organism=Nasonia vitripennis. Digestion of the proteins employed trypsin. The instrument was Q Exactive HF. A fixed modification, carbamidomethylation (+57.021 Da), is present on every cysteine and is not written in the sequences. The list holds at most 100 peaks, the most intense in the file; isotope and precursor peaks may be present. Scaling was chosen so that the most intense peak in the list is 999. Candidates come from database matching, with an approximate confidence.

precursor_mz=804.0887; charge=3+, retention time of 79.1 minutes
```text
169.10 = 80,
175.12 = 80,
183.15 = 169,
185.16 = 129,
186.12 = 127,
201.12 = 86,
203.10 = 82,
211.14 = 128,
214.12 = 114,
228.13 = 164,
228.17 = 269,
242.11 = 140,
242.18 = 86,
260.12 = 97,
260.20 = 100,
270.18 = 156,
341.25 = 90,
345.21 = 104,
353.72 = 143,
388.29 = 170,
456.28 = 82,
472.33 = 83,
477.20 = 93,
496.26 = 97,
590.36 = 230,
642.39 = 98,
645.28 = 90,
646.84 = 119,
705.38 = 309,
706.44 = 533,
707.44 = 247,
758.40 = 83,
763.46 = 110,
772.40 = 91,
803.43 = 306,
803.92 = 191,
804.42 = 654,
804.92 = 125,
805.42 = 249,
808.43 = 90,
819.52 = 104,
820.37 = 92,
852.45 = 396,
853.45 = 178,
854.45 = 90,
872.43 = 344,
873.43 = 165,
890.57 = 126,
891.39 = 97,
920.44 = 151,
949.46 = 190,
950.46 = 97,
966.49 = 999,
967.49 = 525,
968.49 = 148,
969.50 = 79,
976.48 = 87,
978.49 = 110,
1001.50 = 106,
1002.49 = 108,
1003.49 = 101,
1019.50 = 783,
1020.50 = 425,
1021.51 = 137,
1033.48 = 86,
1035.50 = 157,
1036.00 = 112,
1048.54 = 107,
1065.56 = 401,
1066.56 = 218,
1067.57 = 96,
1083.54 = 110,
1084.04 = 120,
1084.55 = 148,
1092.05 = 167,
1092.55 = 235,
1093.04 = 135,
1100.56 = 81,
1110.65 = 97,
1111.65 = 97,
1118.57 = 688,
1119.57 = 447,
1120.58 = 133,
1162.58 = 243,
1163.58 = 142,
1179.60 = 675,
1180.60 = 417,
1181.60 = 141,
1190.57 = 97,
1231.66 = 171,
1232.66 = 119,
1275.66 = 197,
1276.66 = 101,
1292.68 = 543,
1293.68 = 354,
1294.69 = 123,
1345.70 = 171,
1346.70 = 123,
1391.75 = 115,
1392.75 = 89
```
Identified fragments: {"966.49": "y8", "1019.50": "b9", "1118.57": "b10", "1179.60": "y10", "1292.68": "y11", "967.49": "y8 isotope", "1119.57": "b10 isotope", "1020.50": "b9 isotope", "1180.60": "y10 isotope", "1065.56": "y9", "852.45": "y7", "1293.68": "y11 isotope", "872.43": "b8", "705.38": "y6", "228.17": "b2", "1162.58": "y10-NH3", "1092.55": "y19++ isotope", "1066.56": "y9 isotope", "1275.66": "y11-NH3", "949.46": "y8-NH3", "853.45": "y7 isotope", "1231.66": "b11", "1345.70": "b12", "388.29": "y3", "1092.05": "y19++", "228.13": "internal-LN", "1035.50": "y18++", "1084.55": "y19-NH3++ 2nd isotope", "968.49": "y8 2nd isotope", "1163.58": "y10-NH3 isotope", "1181.60": "y10 2nd isotope", "1021.51": "b9 2nd isotope", "1093.04": "y19++ 2nd isotope", "1120.58": "b10 2nd isotope", "211.14": "b2-NH3", "186.12": "internal-NV-CO", "1294.69": "y11 2nd isotope", "1346.70": "b12 isotope", "1084.04": "y19-NH3++ isotope", "1232.66": "b11 isotope", "1391.75": "y12", "214.12": "internal-NV", "1036.00": "y18++ isotope", "1083.54": "y19-NH3++", "1048.54": "y9-NH3", "1001.50": "b9-H2O", "1276.66": "y11-NH3 isotope", "260.20": "y2", "642.39": "b6", "950.46": "y8-NH3 isotope", "477.20": "internal-VDDF", "341.25": "b3", "854.45": "y7 2nd isotope", "1392.75": "y12 isotope", "242.18": "y2-H2O", "456.28": "b4", "1100.56": "b10-H2O", "969.50": "y8 3rd isotope"}
Interpretation: VKLDSVDDFVLNVNFDSDKLK (prob. 99%)
Modified residues: none | Monoisotopic mass: 2409.2428 Da | Precursor mass error: +0.6 ppm | Share of listed intensity explained: 68% | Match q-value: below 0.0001 | Source protein: Apolipophorins (100120378, A0A7M7G5E8) | Organism: Nasonia vitripennis | Precursor neutral mass: 2409.244 Da | Residues the ladder does not order: V1-K2, S5-V6, D16-D18, L20-K21